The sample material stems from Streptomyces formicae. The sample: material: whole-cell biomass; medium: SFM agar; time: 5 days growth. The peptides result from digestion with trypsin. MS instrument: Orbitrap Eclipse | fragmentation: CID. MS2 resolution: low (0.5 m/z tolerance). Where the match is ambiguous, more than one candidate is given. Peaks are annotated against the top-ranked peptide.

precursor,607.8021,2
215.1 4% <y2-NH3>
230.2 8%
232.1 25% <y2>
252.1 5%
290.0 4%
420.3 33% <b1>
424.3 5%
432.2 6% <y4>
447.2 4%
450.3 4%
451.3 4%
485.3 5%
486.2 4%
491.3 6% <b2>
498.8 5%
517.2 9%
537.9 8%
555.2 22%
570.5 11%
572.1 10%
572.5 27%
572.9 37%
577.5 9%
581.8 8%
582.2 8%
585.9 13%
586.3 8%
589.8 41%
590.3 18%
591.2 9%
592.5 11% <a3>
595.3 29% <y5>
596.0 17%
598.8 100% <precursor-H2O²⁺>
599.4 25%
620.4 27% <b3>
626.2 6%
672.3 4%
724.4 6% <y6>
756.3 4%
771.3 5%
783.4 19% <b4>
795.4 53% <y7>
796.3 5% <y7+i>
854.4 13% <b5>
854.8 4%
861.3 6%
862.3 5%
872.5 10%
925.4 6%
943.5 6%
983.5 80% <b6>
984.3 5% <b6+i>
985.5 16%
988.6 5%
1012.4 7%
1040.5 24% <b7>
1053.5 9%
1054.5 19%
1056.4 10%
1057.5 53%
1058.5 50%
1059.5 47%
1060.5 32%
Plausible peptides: {"[TMTpro]-DAEYAEGR": "confident"}
Molecular formula: C45[13C]7H80N12[15N]2O19
Error: -0.3 ppm
Bonds covered: 7 of 7
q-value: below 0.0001
From protein: Protein-L-isoaspartate O-methyltransferase (KY5_2812c, A0A291Q7R4)
Residues: 222-229
Protein's organism: Streptomyces formicae
Residues whose order the peaks leave open: none